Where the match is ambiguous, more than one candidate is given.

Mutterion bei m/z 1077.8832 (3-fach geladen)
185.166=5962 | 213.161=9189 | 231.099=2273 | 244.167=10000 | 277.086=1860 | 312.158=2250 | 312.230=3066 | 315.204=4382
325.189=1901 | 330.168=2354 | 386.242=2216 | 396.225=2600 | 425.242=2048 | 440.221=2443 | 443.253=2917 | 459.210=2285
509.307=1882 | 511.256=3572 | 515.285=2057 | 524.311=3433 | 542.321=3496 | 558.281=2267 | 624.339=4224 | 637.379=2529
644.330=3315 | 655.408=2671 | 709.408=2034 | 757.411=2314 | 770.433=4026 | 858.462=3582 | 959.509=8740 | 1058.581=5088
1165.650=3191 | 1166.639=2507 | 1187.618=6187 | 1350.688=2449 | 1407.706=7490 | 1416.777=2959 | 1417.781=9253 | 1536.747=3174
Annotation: 185.166 [a2] | 213.161 [b2] | 231.099 [internal-TE] | 244.167 [y2] | 277.086 [internal-M(+15.99)E] | 312.158 [internal-VTE-H2O] | 312.230 [b3] | 315.204 [y3] | 325.189 [internal-PIN] | 330.168 [internal-VTE] | 386.242 [y4] | 396.225 [internal-PINA] | 443.253 [internal-IVTE] | 459.210 [internal-TEID] | 509.307 [internal-PINAL] | 515.285 [y5] | 524.311 [b5-H2O] | 542.321 [b5] | 644.330 [y6] | 655.408 [b6] | 757.411 [y7] | 770.433 [b7] | 858.462 [y8] | 959.509 [y9] | 1058.581 [y10] | 1165.650 [b11] | 1187.618 [y11] | 1350.688 [y12] | 1407.706 [y13] | 1536.747 [y14]
Interpretation: VIVTEIDPINALQAAM(+15.99)EGYEVTTLEEAAPK
Reliability: high
PTMs: oxidation on M16
Elemental formula: C142H231N33O50S
Monoisotopic mass: 3230.6268 Da
Explained intensity: 77%
Bond coverage: 19 of 29
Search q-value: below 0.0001
Source protein: Adenosylhomocysteinase (ahcy-1, P27604)
Protein's organism: Caenorhabditis elegans
Measured neutral mass: 3230.628 Da

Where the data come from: The biological source of the sample is Caenorhabditis elegans. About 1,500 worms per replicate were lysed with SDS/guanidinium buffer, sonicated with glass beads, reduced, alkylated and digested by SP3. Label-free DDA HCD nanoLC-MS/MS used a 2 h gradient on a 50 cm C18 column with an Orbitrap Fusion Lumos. Sample details: material: whole body; genotype: wild type; treatment: Pseudomonas lurida MYb11; time: 12 h post L4 (young adult); medium: peptone-free medium plates. enzyme=trypsin. MS instrument: Orbitrap Fusion Lumos | fragmentation: HCD.